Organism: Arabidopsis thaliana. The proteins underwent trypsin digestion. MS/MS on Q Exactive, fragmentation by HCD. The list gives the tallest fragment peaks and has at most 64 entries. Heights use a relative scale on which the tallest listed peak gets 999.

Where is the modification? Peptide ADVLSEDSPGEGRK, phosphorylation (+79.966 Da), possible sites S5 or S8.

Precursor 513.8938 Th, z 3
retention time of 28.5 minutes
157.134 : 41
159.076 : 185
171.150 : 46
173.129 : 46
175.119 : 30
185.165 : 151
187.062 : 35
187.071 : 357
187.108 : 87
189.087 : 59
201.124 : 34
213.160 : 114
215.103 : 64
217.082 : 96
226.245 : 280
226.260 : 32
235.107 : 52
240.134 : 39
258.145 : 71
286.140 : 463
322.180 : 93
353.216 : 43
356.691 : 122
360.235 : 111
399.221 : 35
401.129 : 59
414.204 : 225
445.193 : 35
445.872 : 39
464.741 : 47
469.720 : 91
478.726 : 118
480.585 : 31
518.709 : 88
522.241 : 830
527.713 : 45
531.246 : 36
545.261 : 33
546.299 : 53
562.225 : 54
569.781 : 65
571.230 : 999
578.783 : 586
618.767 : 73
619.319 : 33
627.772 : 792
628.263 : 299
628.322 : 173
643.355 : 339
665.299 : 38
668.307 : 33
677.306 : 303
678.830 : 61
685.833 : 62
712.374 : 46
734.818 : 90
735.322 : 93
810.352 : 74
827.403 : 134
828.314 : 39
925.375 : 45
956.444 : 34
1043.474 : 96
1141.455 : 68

A fit to y9^2 at 527.713, y7 at 810.352 and y8 at 925.375 is obtained with S8 and not with S5. It sits on S8: ADVLSEDS(ph)PGEGRK.

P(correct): 0.99
Identified fragments:
159.076: a2
173.129: internal LS-CO
185.165: internal VL-CO
187.071: b2
187.108: internal DV-CO
189.087: internal SE-CO
201.124: internal LS
213.160: internal VL
215.103: internal DV
217.082: internal SE
258.145: a3
286.140: b3
322.180: y6^2
356.691: y7-H3PO4^2
360.235: y3
399.221: b4
414.204: y8-H3PO4^2
445.193: internal LSED
478.726: y9-H3PO4^2
518.709: y9-H2O^2
522.241: y10-H3PO4^2
527.713: y9^2
546.299: y5
562.225: y10-H2O^2
571.230: y10^2
578.783: y11-H3PO4^2
618.767: y11-H2O^2
627.772: y11^2
628.322: y12-H3PO4^2
643.355: y6
668.307: y12-H2O^2
677.306: y12^2
685.833: y13-H3PO4^2
712.374: y7-H3PO4
734.818: y13^2
735.322: y13^2 iso1
810.352: y7
827.403: y8-H3PO4
925.375: y8
956.444: y9-H3PO4
1043.474: y10-H3PO4
1141.455: y10